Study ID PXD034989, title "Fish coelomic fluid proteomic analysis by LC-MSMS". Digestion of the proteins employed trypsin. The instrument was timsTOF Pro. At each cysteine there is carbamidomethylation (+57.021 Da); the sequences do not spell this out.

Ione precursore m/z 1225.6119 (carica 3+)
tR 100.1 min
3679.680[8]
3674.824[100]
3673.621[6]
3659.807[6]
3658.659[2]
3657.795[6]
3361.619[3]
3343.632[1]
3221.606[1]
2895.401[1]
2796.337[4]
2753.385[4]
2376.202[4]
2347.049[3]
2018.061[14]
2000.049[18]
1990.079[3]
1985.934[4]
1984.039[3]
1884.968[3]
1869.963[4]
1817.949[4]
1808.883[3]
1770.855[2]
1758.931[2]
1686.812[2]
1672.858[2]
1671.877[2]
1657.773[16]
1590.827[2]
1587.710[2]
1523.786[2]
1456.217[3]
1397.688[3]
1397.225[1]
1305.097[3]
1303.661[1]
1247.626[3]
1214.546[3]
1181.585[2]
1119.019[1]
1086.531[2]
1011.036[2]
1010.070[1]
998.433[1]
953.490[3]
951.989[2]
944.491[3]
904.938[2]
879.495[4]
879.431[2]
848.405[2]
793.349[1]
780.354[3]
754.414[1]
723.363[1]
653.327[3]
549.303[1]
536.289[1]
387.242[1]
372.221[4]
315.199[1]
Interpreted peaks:
y3 +PAK 315.199
y5 +YA 549.303
y13(2+) 723.363
y15 +PD 1657.773
y16 +L 1770.855
y18 +QS 1985.934
y20(2+) +SV 1086.531
y25 2796.337
y29 3221.606
b6 653.327
b8 +LI 879.495
b11 +WTH 1303.661
b14 +LSS 1590.827
b16 +VQ 1817.949
b18 +SL 2018.061
b15-H2O 1671.877
b15-NH3 1672.858
b17-NH3(2+) 944.491
b18-H2O 2000.049
b30-NH3 3343.632
a18 1990.079
precursor 3674.824
Leading candidate: DPQLAQLIWTHLSSVQSLPDFDLFSSEAYAPAK
Confidence: good, 90%
Theoretical neutral mass: 3673.8304 Da
Precursor error: -4.5 ppm
Explained intensity: 64%
Cleavages seen: 13 of 32
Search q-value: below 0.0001
From protein: Serotransferrin (tfa, A0A8D0AJ33)
Neutral mass: 3673.814 Da
Order not shown by the fragments: D1-L4, A5-Q6, W9-H11, L12-S13, P19-D20, F21-A28, Y29-A30, P31-K33